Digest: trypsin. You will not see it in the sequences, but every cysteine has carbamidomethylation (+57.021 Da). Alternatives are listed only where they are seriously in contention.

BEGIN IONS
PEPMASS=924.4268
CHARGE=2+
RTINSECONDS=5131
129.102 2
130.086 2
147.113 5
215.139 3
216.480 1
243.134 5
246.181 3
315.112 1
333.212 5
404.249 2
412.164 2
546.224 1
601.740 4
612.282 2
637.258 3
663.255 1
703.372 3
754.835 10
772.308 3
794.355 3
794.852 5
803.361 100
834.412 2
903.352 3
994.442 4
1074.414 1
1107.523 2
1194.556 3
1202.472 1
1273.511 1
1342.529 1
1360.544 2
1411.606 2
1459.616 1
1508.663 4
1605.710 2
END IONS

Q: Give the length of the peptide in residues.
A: Number of residues: 17.

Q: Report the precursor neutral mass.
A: From (m/z − 1.00728) × 2 we get 1846.839 Da.

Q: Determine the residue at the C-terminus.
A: The residue is lysine (K).

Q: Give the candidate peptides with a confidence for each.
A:
1. IEPPGCSLCMGNQASVK [confident]

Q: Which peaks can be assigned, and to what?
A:
  129.102 y_1-H2O
  130.086 y_1-NH3
  147.113 y_1
  215.139 a_2
  243.134 b_2
  246.181 y_2
  315.112 internal PGC
  333.212 y_3
  404.249 y_4
  412.164 internal PPGC
  612.282 internal PPGCSL
  703.372 y_7
  754.835 y_14++
  794.355 y_15-H2O++
  794.852 y_15-NH3++
  803.361 y_15++
  834.412 y_8
  994.442 y_9
  1107.523 y_10
  1194.556 y_11
  1411.606 y_13
  1508.663 y_14
  1605.710 y_15

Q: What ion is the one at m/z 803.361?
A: The signal at m/z 803.361 corresponds to y_15++, namely the last 15 residues (PPGCSLCMGNQASVK), charge 2+.